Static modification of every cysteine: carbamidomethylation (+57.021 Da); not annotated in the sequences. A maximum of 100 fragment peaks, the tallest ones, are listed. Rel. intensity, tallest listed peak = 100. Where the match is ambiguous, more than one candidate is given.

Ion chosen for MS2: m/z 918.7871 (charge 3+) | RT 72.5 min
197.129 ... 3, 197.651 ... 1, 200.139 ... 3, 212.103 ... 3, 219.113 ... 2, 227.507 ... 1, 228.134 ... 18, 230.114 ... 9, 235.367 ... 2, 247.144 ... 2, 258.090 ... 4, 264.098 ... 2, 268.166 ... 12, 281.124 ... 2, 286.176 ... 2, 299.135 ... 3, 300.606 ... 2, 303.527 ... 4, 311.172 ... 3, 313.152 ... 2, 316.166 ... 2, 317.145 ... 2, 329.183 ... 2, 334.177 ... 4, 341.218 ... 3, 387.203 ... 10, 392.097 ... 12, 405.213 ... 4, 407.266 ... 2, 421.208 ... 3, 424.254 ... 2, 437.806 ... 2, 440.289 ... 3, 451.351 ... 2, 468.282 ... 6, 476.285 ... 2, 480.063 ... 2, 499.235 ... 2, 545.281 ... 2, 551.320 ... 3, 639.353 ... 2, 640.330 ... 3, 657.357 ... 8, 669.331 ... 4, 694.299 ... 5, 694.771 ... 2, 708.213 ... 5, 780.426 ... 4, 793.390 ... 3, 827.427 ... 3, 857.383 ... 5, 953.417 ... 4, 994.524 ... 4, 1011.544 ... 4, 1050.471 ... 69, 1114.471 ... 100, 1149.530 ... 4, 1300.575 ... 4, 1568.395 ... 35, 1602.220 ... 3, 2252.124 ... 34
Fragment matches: 200.139 is a2 | 228.134 is b2 | 299.135 is internal TNT-H2O | 311.172 is internal NLT-H2O | 313.152 is internal NTP | 317.145 is internal TNT | 329.183 is internal NLT | 341.218 is b3 | 407.266 is y3 | 424.254 is b4-H2O | 468.282 is internal PGSLI | 639.353 is b6-H2O | 640.330 is b6-NH3 | 657.357 is b6 | 669.331 is y5 | 708.213 is internal PCGMM[+15.9949]D | 793.390 is y7-CH4SO | 857.383 is y7 | 953.417 is y8-CH4SO | 994.524 is b10-NH3 | 1011.544 is b10 | 1050.471 is y9-CH4SO | 1114.471 is y9 | 1300.575 is y11
Top hit: INLTNTPGSLITQTSVPCGMM[+15.9949]DFLK
P(correct): 85%
Also possible: INLTNTPGSLITQTSVPCGM[+15.9949]MDFLK 5%
Too few site-determining ions to place the modification firmly.
Modifications: oxidation on M21 | Calculated mass: 2753.3438 Da | Error: -1.6 ppm | Backbone bonds with an ion: 9 of 24 | Precursor neutral mass: 2753.339 Da | Order not shown by the fragments: I1-N2, T4-T6, P7-L10, I11-T14, S15-V16, P17-C18, G19-M20, M21-D22, F23-K25

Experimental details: This sample is of Schistosoma mansoni origin. Recorded for this sample: material: esophageal fragment; time: adult, 45 days after mouse infection. Cleavage enzyme: trypsin.